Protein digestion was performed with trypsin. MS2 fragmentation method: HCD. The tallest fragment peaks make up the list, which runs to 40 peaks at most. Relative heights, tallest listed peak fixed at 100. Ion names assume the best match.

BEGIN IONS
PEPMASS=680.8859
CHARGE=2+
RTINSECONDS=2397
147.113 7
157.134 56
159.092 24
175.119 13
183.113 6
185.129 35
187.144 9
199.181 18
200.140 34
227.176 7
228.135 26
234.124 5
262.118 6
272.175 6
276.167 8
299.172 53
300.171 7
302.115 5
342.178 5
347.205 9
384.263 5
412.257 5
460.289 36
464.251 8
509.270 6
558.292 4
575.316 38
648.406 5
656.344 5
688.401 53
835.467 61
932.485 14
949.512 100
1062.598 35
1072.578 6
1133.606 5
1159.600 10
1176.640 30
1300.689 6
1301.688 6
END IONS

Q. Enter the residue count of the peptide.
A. Length: 12 residues.

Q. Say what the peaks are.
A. a2 = 157.134, y1 = 175.119, b2 = 185.129, internal LN-CO = 200.140, internal LN = 228.135, internal NF-CO = 234.124, internal NF = 262.118, y2 = 276.167, b3 = 299.172, internal NLN = 342.178, y3 = 347.205, a4 = 384.263, b4 = 412.257, y4 = 460.289, b5-NH3 = 509.270, y5-NH3 = 558.292, y5 = 575.316, b6-NH3 = 656.344, y6 = 688.401, y7 = 835.467, y8-NH3 = 932.485, y8 = 949.512, y9 = 1062.598, y10 = 1176.640

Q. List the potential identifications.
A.
1. ALNLNFIDLATR, confident

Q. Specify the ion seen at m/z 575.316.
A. At m/z 575.316 the ion is y5, which denotes the last 5 residues (DLATR), charge 1+.